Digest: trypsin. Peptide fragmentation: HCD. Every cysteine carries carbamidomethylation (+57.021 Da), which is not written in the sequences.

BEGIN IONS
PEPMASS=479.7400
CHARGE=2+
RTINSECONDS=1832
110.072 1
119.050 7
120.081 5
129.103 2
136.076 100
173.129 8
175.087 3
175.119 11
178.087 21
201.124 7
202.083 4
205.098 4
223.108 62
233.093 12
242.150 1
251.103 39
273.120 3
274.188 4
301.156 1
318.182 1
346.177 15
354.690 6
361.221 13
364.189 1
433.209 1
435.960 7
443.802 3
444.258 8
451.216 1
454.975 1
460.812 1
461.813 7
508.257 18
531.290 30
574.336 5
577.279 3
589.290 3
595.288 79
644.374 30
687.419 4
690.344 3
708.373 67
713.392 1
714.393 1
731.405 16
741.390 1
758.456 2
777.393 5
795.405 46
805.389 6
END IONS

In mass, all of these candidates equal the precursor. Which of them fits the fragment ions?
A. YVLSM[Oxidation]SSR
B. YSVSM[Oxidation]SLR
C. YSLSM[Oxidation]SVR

C, namely YSLSM[Oxidation]SVR.

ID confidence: high
Peak labels:
- 136.076: imm(Y)
- 595.288: y5
- 708.373: y6
- 223.108: a2
- 795.405: y7
- 251.103: b2
- 531.290: y5-CH4SO
- 644.374: y6-CH4SO
- 508.257: y4
- 731.405: y7-CH4SO
- 346.177: b3-H2O
- 361.221: y3
- 233.093: b2-H2O
- 175.119: y1
- 444.258: y4-CH4SO
- 173.129: internal-SL-CO
- 201.124: internal-SL
- 354.690: y6++
- 777.393: y7-H2O
- 274.188: y2
- 577.279: y5-H2O
- 433.209: b4-H2O
- 451.216: b4
- 364.189: b3